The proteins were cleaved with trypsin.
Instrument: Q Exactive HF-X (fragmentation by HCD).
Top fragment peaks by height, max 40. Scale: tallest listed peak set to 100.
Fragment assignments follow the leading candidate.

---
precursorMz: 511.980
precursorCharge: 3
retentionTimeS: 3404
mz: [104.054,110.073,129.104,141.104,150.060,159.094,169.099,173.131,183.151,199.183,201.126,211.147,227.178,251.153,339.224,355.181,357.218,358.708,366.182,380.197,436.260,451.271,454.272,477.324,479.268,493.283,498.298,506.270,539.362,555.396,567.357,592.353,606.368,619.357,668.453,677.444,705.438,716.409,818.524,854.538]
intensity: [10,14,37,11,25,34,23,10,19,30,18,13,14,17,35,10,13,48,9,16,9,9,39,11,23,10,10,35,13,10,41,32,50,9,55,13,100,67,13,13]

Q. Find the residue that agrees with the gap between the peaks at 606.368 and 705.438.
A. Observed difference: 99.070. Matching residue: valine (V). Residue mass: 99.068.

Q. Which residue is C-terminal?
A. M = methionine.

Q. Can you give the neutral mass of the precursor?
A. Taking the proton mass 1.00728 off the m/z and then multiplying by 3 gives 1532.918 Da.

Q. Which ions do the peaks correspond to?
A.
mz,ion
104.05,imm(M)
110.07,imm(H)
150.06,y1
183.15,internal IP-CO
199.18,a2
211.15,internal IP
227.18,b2
251.15,internal LH
357.22,internal IKD
358.71,y6++
366.18,internal HEV
380.20,internal LHE
454.27,internal PIKD
477.32,b4
479.27,internal LHEV
493.28,internal ILHE
506.27,y4
567.36,internal PIKDI
606.37,b5
619.36,y5
677.44,a6
705.44,b6
716.41,y6
818.52,b7

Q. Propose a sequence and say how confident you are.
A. IILHEVIPIKDIM
Posterior probability: 0.99